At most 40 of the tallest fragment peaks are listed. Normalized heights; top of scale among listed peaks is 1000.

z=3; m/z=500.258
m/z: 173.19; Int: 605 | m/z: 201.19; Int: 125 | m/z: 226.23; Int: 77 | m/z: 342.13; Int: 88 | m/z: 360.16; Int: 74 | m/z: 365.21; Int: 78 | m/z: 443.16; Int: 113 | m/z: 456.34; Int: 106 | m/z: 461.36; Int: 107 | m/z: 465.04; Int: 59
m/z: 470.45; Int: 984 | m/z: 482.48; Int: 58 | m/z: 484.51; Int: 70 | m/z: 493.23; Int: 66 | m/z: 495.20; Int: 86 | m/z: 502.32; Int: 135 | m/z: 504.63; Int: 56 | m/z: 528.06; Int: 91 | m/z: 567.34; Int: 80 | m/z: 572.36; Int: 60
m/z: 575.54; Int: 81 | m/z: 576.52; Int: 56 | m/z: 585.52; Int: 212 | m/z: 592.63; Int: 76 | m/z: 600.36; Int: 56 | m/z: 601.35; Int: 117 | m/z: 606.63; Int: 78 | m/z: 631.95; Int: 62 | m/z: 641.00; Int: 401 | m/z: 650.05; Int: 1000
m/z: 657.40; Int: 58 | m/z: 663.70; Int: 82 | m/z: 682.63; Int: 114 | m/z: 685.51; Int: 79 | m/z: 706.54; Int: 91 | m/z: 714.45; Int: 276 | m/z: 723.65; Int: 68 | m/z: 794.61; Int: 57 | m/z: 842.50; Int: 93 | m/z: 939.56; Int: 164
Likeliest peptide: SIEDDPKLVHSMK
Confidence: 99%
Intensity explained: 72%
Cleavages seen: 10 of 12
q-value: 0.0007
Source protein: Nebulin isoform X1 (NEB, A0ABM5F1Q5)
Location: 3049-3061
Organism: Pogona vitticeps
Measured neutral mass: 1497.752 Da
Peak assignments: 365.21 -> y3; 502.32 -> y4; 601.35 -> y5; 714.45 -> y6; 842.50 -> y7; 939.56 -> y8; 470.45 -> y8^2+; 528.06 -> y9^2+; 585.52 -> y10^2+; 650.05 -> y11^2+; 706.54 -> y12^2+; 201.19 -> b2; 657.40 -> b6; 461.36 -> y8-H2O^2+; 641.00 -> y11-H2O^2+; 173.19 -> a2

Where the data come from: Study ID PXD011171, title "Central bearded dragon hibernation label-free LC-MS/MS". The sample comes from Pogona vitticeps. The protein sample was treated with trypsin for digestion. Mass spectrometer: Orbitrap Fusion Lumos. Fragment masses are of low resolution, good to about 0.5 m/z.